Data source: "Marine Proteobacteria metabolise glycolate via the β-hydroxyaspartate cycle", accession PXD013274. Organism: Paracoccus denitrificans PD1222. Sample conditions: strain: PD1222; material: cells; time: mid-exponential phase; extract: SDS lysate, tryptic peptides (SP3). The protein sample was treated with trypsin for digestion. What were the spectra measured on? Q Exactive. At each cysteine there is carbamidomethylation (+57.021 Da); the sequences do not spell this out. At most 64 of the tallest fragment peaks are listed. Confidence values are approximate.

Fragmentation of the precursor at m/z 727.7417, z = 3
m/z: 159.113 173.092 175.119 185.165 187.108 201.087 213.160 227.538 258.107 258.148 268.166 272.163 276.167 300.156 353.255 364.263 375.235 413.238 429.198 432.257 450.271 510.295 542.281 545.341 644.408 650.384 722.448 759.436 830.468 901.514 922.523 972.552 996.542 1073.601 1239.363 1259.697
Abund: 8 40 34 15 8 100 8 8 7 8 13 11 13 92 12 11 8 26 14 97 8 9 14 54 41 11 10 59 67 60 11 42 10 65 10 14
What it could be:
* AEVIEPLGLSVTAAADVLGVTR (near certain, 99%)
Mods: none
Theoretical neutral mass: 2180.2052 Da
Mass error: -0.9 ppm
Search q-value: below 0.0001
From protein: Plasmid maintenance system antidote protein, XRE family (Pden_1963, A1B3G1)
Organism: Paracoccus denitrificans
Stretches of unproven order: A1-E2, P6-L9, S10-V11
What each peak is: y1 = 175.119, y2 = 276.167, y3 = 375.235, y4 = 432.257, y5 = 545.341, y6 = 644.408, y7 = 759.436, y8 = 830.468, y9 = 901.514, y10 = 972.552, y11 = 1073.601, y13 = 1259.697, b2 = 201.087, b3 = 300.156, b4 = 413.238, b5 = 542.281, b9 = 922.523, a2 = 173.092, a3 = 272.163, internal SV-CO = 159.113, internal VI-CO = 185.165, internal SV = 187.108, internal VI = 213.160, internal AAD = 258.107, internal PLG = 268.166